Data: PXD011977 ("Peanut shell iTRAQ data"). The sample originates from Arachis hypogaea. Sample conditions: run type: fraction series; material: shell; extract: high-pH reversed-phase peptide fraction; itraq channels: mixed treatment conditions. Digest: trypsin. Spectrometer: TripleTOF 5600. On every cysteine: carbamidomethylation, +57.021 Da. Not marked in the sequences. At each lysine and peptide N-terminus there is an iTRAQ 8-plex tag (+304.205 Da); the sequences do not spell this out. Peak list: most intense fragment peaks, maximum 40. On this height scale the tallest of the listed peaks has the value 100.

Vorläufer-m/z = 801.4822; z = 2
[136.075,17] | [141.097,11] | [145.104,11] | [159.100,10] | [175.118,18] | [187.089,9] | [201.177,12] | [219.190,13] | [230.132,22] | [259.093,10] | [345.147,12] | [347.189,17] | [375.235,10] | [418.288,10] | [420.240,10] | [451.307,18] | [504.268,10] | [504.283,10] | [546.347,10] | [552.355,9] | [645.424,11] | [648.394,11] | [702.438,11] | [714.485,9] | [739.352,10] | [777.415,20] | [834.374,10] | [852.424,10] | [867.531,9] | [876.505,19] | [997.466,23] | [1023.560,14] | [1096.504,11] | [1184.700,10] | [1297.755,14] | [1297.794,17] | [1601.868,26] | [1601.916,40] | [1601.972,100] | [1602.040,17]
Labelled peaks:
- y1, 175.118
- y6, 714.485
- y10, 1184.700
- b1, 418.288
- b2, 546.347
- b9-NH3, 1297.755
Peptide: LQNIDLSLLLR 50%